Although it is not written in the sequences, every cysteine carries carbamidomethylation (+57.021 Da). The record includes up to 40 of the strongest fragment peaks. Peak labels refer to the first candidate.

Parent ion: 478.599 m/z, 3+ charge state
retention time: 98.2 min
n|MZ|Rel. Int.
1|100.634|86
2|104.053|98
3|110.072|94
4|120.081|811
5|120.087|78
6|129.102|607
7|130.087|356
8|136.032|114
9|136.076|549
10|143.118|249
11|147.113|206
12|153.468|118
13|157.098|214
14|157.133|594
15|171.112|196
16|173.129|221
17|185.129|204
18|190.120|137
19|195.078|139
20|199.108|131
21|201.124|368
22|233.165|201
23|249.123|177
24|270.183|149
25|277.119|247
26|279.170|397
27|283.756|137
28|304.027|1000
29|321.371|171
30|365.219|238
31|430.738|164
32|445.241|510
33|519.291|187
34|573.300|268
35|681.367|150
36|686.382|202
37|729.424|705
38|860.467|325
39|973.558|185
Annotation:
519.291 → y4
729.424 → y6 +PL
365.219 → y6²⁺
860.467 → y7 +M
430.738 → y7²⁺
973.558 → y8 +I
185.129 → b2 +AL
157.133 → a2
104.053 → imm M
120.081 → imm F
Call: ALEFIMPLESKR (prob. 0.90)
PTMs: none | Molecular formula: C65H108N16O18S | Backbone bonds with an ion: 5 of 11 | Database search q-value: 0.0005 | Protein match: Patatin family phospholipase (HCBAA847_0958, A0AAI8MME8) | Neutral mass: 1432.775 Da | Stretches of unproven order: A1-L2, E3-F4, P7-L8, E9-R12

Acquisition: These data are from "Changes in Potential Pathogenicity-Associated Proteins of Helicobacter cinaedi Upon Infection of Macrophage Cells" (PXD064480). In terms of species, the sample is from Helicobacter cinaedi CCUG 18818 = ATCC BAA-847. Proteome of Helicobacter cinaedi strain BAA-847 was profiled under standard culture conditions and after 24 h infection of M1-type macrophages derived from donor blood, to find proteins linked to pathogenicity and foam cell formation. Sample conditions: strain: ATCC BAA-847. Protein digestion was performed with trypsin. The data come from Q Exactive HF.